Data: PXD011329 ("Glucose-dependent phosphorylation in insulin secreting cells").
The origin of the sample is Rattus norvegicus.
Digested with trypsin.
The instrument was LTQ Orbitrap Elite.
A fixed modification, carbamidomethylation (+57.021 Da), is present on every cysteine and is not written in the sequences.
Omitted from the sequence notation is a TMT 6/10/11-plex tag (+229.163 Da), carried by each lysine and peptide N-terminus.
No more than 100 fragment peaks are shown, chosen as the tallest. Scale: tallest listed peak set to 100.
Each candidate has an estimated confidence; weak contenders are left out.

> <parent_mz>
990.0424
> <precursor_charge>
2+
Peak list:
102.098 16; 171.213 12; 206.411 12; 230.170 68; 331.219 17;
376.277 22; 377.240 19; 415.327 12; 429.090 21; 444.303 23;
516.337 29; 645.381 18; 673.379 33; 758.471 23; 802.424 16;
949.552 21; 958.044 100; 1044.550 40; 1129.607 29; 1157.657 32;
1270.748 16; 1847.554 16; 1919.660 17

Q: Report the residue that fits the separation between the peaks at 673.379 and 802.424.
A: Peak-to-peak difference 129.045; matches glutamate (E), residue mass 129.043.

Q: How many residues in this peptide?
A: 13 amino acid residues.

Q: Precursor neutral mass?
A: Neutral mass: 1978.070 Da; formula: (m/z − 1.00728) × 2.

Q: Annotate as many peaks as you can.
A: 376.277 is y1 +K | 331.219 is b1 +T | 444.303 is b2 +L | 673.379 is b4 +ND | 802.424 is b5 +E | 1044.550 is b7 +LE | 516.337 is y3-CH4SO | 645.381 is a4 | 958.044 is parent-CH4SO^2 | 230.170 is cleaved tag

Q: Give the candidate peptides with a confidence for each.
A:
* TLNDELEIIEGM[+15.9949]K - firm, 99%

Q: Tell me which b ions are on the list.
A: b1, b2, b4, b5 and b7.

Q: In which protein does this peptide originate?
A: 60 kDa heat shock protein, mitochondrial (Hspd1, P63039), residues 206 to 218.

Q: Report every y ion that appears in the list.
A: y1.